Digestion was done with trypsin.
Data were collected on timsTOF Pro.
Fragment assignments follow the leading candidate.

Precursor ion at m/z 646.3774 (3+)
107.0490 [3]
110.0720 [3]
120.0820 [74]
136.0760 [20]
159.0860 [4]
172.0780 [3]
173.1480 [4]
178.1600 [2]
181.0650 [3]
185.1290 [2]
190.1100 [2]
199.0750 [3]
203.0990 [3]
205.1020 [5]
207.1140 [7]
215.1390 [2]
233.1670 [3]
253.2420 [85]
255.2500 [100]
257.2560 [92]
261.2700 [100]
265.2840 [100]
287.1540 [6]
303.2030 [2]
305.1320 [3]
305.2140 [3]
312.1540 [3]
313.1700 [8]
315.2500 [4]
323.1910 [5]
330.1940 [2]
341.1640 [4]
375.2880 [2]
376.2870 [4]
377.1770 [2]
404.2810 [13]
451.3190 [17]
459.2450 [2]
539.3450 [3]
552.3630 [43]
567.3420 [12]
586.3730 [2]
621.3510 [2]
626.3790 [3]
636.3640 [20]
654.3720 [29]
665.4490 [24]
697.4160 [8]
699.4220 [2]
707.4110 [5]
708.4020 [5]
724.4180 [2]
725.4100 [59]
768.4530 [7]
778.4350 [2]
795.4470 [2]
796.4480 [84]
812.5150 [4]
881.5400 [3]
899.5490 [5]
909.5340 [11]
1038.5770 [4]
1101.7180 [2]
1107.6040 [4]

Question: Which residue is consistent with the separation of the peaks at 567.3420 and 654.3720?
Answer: A residue mass of 87.0320, that of serine (S), matches the observed gap of 87.0300.

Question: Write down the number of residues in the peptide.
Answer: 12 residues in total.

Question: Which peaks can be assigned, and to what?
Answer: y_1 (451.3190), y_2 (552.3630), y_3 (665.4490), y_4 (812.5150), y_5 (899.5490), b_1 (404.2810), b_2 (567.3420), b_3 (654.3720), b_4 (725.4100), b_5 (796.4480), b_6 (909.5340), b_7 (1038.5770), y_5-H2O (881.5400), b_3-H2O (636.3640), b_4-H2O (707.4110), b_5-H2O (778.4350), b_8-H2O (1107.6040), a_1 (376.2870), a_2 (539.3450), a_3 (626.3790), a_4 (697.4160), a_5 (768.4530), internal AL (185.1290), internal LT (215.1390), imm(F) (120.0820), imm(Y) (136.0760), cleaved tag (305.2140)

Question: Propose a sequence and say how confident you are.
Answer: {"[TMTpro]-VYSAALESFLTK[TMTpro]": "firm"}

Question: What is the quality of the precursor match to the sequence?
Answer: Taking 646.3795 as the calculated m/z, the error equals -3.2 ppm.

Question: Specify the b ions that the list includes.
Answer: b1, b2, b3, b4, b5, b6 and b7.